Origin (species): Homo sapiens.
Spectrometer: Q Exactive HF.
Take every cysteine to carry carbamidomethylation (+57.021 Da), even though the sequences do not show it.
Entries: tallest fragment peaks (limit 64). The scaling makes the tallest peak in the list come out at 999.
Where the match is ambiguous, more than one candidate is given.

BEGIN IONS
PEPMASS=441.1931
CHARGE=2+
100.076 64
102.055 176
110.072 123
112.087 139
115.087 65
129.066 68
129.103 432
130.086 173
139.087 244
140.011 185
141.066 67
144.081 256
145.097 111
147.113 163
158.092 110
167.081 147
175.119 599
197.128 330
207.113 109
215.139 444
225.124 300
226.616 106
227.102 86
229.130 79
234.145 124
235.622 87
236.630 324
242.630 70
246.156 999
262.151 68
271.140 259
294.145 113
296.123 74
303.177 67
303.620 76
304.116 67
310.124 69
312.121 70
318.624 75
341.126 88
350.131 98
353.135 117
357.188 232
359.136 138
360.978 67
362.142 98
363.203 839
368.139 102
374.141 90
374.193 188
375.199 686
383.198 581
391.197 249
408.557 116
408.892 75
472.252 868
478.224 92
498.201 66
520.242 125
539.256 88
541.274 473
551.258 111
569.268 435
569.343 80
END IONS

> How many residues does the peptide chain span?
Residue count: 7.

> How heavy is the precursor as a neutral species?
880.372 Da, obtained as 2 × (m/z − 1.00728).

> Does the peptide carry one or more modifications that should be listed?
Yes. On the peptide: phosphorylation on S3.

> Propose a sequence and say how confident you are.
ELS[+79.9663]PEAR
P(correct): 0.99

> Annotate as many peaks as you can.
175.119 -> y1 | 246.156 -> y2 | 375.199 -> y3 | 472.252 -> y4 | 236.630 -> y4++ | 158.092 -> y1-NH3 | 229.130 -> y2-NH3 | 357.188 -> y3-H2O | 541.274 -> y5-H3PO4 | 271.140 -> y5-H3PO4++ | 225.124 -> b2-H2O | 102.055 -> a1 | 215.139 -> a2 | 227.102 -> internal PE | 112.087 -> immonium R-NH3